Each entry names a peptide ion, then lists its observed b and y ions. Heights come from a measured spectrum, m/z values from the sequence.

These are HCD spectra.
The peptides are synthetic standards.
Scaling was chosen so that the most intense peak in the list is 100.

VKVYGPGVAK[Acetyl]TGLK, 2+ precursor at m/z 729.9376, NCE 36
147.113 15 y(1)
228.171 71 b(2)
260.197 3 y(2)
317.218 14 y(3)
327.239 54 b(3)
418.266 28 y(4)
456.779 11 y(9)²⁺
485.290 9 y(10)²⁺
490.302 2 b(4)
588.372 36 y(5)
659.409 55 y(6)
680.403 10 y(13)²⁺
701.398 2 b(7)
758.477 13 y(7)
815.499 18 y(8)
912.551 80 y(9)
969.573 100 y(10)
1132.636 87 y(11)
1231.704 40 y(12)

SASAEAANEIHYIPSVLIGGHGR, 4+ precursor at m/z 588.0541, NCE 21
159.076 43 b(2)
246.108 9 b(3)
298.667 4 y(6)²⁺
317.146 4 b(4)
355.209 4 y(7)²⁺
426.221 4 y(4)
446.188 4 b(5)
469.261 2 y(13)³⁺
483.242 17 y(5)
496.785 8 y(10)²⁺
517.225 4 b(6)
587.985 21 y(16)³⁺
596.326 9 y(6)
611.664 25 y(17)³⁺
635.343 34 y(18)³⁺
678.357 45 y(19)³⁺
702.036 30 y(20)³⁺
703.389 4 y(13)²⁺
709.410 4 y(7)
725.699 2 b(22)³⁺
731.047 100 y(21)³⁺
992.564 4 y(10)

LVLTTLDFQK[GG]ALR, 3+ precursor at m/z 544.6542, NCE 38
175.119 21 y(1)
213.160 48 b(2)
288.203 12 y(2)
326.244 3 b(3)
359.240 28 y(3)
438.756 8 y(6)²⁺
496.270 4 y(7)²⁺
552.812 5 y(8)²⁺
601.378 37 y(4)
653.859 5 y(10)²⁺
729.437 32 y(5)
876.505 54 y(6)
991.532 100 y(7)
1104.616 36 y(8)
1205.664 27 y(9)
1306.711 9 y(10)

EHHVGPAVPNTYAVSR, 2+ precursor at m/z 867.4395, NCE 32
175.119 5 y(1)
262.151 2 y(2)
267.109 21 b(2)
361.219 1 y(3)
404.168 55 b(3)
432.257 2 y(4)
503.236 15 b(4)
560.258 7 b(5)
595.320 2 y(5)
696.367 1 y(6)
728.347 2 b(7)
734.389 18 y(14)²⁺
802.918 3 y(15)²⁺
810.410 1 y(7)
827.416 4 b(8)
907.463 35 y(8)
1006.532 5 y(9)
1077.569 2 y(10)
1174.621 30 y(11)
1231.643 100 y(12)
1330.711 33 y(13)
1467.770 5 y(14)

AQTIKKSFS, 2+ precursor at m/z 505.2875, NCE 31
106.050 6 y(1)
200.103 100 b(2)
253.118 18 y(2)
301.151 30 b(3)
340.150 3 y(3)
405.740 39 y(7)²⁺
414.235 4 b(4)
452.766 26 b(8)²⁺
468.245 32 y(4)
469.769 20 y(8)²⁺
596.340 41 y(5)
670.425 6 b(6)
709.424 27 y(6)
757.457 7 b(7)
810.472 96 y(7)
904.525 3 b(8)

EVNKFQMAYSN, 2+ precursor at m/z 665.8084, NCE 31
133.061 62 y(1)
220.093 100 y(2)
229.118 18 b(2)
343.161 4 b(3)
383.156 22 y(3)
439.215 7 b(7)²⁺
471.256 5 b(4)
585.234 5 y(5)
618.325 11 b(5)
746.383 13 b(6)
877.424 8 b(7)
988.456 4 y(8)
1102.499 8 y(9)
1111.524 10 b(9)

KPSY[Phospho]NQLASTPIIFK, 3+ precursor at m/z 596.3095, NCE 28
147.113 7 y(1)
226.155 2 b(2)
294.181 14 y(2)
309.205 9 y(5)²⁺
313.187 2 b(3)
335.633 10 b(5)²⁺
359.729 2 y(6)²⁺
399.663 43 b(6)²⁺
407.265 12 y(3)
456.205 8 b(7)²⁺
556.217 2 b(4)
617.402 43 y(5)
670.260 15 b(5)
718.450 14 y(6)
798.318 100 b(6)
805.482 69 y(7)
876.519 81 y(8)
911.402 19 b(7)
982.439 5 b(8)
989.603 6 y(9)

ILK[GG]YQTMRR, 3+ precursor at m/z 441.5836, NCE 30
175.119 6 y(1)
227.175 3 b(2)
346.187 2 y(5)²⁺
427.719 22 y(6)²⁺
469.313 2 b(3)
548.788 84 y(7)²⁺
563.308 1 y(4)
605.330 100 y(8)²⁺

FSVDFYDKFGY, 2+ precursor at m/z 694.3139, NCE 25
182.081 44 y(1)
235.108 88 b(2)
239.103 55 y(2)
334.176 8 b(3)
386.171 15 y(3)
449.203 59 b(4)
470.216 8 y(7)²⁺
514.266 19 y(4)
527.729 1 y(8)²⁺
575.266 2 b(9)²⁺
577.264 32 y(9)²⁺
596.271 18 b(5)
603.777 8 b(10)²⁺
620.780 5 y(10)²⁺
629.293 50 y(5)
759.335 7 b(6)
792.356 89 y(6)
874.362 7 b(7)
939.425 61 y(7)
1002.457 11 b(8)
1054.452 100 y(8)
1149.525 25 b(9)
1153.520 42 y(9)
1206.547 18 b(10)
1240.552 17 y(10)

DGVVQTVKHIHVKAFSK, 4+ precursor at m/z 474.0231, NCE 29
147.113 8 y(1)
173.056 8 b(2)
234.145 2 y(2)
272.124 6 b(3)
340.211 2 y(6)²⁺
408.740 6 y(7)²⁺
452.250 4 y(4)
465.614 7 y(12)³⁺
508.300 22 y(13)³⁺
533.811 5 y(9)²⁺
539.306 1 b(10)²⁺
541.323 100 y(14)³⁺
574.346 18 y(15)³⁺
580.345 5 y(5)
593.353 14 y(16)³⁺
597.859 6 y(10)²⁺
647.393 6 y(11)²⁺
679.414 3 y(6)
697.917 31 y(12)²⁺
761.946 9 y(13)²⁺
811.480 3 y(14)²⁺
816.473 5 y(7)
1066.616 2 y(9)

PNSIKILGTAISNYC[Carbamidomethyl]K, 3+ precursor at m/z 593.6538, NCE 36
147.113 34 y(1)
212.103 42 b(2)
299.135 32 b(3)
307.143 66 y(2)
412.219 22 b(4)
470.207 31 y(3)
540.314 11 b(5)
584.250 22 y(4)
653.398 11 b(6)
671.282 100 y(5)
766.482 5 b(7)
784.366 34 y(6)
855.403 21 y(7)
956.451 6 y(8)
1013.472 24 y(9)
1126.556 15 y(10)

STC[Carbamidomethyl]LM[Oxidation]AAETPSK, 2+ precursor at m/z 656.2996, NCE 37
147.113 15 y(1)
189.087 9 b(2)
234.145 23 y(2)
331.198 100 y(3)
349.118 11 b(3)
432.245 37 y(4)
462.202 3 b(4)
561.288 9 y(5)
632.325 18 y(6)
703.362 30 y(7)
850.398 14 y(8)
963.482 6 y(9)
1123.512 2 y(10)